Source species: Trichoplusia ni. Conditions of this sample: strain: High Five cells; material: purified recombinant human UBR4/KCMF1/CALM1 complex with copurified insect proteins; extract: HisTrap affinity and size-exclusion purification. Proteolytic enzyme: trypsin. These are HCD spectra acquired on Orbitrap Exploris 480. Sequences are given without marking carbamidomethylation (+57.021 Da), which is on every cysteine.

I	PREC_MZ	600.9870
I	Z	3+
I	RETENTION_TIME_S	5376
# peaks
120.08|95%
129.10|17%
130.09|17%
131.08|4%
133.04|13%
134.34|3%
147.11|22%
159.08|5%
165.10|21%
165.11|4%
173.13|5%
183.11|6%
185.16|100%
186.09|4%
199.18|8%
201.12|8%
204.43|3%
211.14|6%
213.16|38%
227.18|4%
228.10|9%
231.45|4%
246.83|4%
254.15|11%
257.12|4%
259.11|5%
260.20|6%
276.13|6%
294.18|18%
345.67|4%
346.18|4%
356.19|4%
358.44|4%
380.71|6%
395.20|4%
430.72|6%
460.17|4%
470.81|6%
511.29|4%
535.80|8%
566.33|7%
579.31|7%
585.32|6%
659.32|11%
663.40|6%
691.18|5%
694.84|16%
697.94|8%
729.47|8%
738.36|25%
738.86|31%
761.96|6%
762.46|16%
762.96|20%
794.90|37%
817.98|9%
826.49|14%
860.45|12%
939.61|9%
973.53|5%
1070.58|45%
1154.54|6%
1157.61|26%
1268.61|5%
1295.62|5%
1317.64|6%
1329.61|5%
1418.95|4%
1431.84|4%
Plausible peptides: {"VILSACSPYFRNVFK": "almost certain"}
Molecular formula: C84H129N21O21S; Precursor mass error: -0.1 ppm; Explained intensity: 69%; Bonds covered: 11 of 14; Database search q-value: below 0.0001; Source protein: Protein abrupt-like (LOC113494994, A0A7E5VM02); Location: 46-60; Neutral mass: 1799.939 Da
Peak labels: 120.08 immonium F, 129.10 y1-H2O, 130.09 y1-NH3, 131.08 SA-CO internal, 133.04 immonium C(cam), 147.11 y1, 159.08 SA internal, 173.13 LS-CO internal, 183.11 LS-H2O internal, 185.16 a2, 199.18 IL-CO internal, 201.12 LS internal, 213.16 b2, 227.18 IL internal, 254.15 y4^2, 294.18 y2, 535.80 y8^2, 579.31 y9^2, 659.32 y10^2, 663.40 y5, 694.84 y11^2, 738.36 y12^2, 738.86 y12^2 M+1, 794.90 y13^2, 973.53 y7, 1070.58 y8, 1157.61 y9, 1317.64 y10